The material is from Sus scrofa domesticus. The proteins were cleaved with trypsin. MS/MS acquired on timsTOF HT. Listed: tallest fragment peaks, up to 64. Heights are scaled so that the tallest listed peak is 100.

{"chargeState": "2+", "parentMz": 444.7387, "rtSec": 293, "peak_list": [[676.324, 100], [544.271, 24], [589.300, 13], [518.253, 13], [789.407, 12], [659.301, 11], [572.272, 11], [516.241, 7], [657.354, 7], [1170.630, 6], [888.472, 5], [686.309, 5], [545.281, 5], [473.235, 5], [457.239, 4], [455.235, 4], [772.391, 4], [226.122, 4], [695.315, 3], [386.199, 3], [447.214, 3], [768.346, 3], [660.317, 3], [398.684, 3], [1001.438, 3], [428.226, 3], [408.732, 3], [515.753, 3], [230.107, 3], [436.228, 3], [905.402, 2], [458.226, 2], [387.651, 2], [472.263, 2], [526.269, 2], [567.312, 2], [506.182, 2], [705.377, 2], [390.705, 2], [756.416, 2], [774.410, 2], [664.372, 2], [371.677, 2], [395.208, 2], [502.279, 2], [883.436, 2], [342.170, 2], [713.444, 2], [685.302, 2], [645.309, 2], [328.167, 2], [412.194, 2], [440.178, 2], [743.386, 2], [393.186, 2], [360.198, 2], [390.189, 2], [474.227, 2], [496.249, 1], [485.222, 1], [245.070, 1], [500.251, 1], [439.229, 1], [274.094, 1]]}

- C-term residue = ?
  Asparagine [N].

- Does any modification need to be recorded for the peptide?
  Modifications to report: none.

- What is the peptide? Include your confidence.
  VLSAADKAN (confidence 99%)

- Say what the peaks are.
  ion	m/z
y8-H2O++	386.199
y8++	395.208
parent-NH3++	436.228
y4	447.214
y5-H2O	500.251
y5	518.253
y6-NH3	572.272
y6	589.300
y7-NH3	659.301
y7	676.324
b8	756.416
y8-NH3	772.391
y8	789.407
parent	888.472

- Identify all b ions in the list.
  b8.

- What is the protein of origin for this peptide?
  Hemoglobin subunit alpha (HBA, P01965), residues 1 to 9; the same sequence is also encoded elsewhere (other genes: 1).

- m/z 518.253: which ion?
  The m/z 518.253 peak is y5, meaning the last 5 residues (ADKAN), charge 1+.